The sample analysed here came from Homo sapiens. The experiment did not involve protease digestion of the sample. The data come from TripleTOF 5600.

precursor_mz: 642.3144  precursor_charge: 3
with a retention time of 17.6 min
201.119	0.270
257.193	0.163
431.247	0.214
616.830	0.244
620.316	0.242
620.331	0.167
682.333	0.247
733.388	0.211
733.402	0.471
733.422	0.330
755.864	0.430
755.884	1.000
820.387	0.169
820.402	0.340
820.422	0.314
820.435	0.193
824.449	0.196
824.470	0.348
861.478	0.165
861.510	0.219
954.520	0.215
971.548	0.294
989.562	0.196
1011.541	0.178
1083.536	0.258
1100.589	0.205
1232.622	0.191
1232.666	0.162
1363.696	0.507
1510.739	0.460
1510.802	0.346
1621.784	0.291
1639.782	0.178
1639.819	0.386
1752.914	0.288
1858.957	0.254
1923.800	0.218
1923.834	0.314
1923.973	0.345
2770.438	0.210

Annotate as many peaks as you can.
755.884 (y12^2); 1363.696 (y11); 733.402 (y6); 1510.739 (y12); 820.402 (y13^2); 1621.784 (y13-18); 1752.914 (y14); 682.333 (y11^2); 616.830 (y10^2); 620.316 (y5); 861.510 (y7); 431.247 (y7^2); 1100.589 (y9-18); 989.562 (y8); 1232.622 (y10); 1639.782 (y13)

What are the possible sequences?
GDLEFMNEQKLNRYPA (99%)

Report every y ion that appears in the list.
y5, y6, y7, y8, y10, y11, y12, y13 and y14.

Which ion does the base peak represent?
m/z 755.884 is y12^2: the last 12 residues (FMNEQKLNRYPA), charge 2+.

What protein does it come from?
Transmembrane protein 59 (TMEM59, Q9BXS4), residues 278 to 293.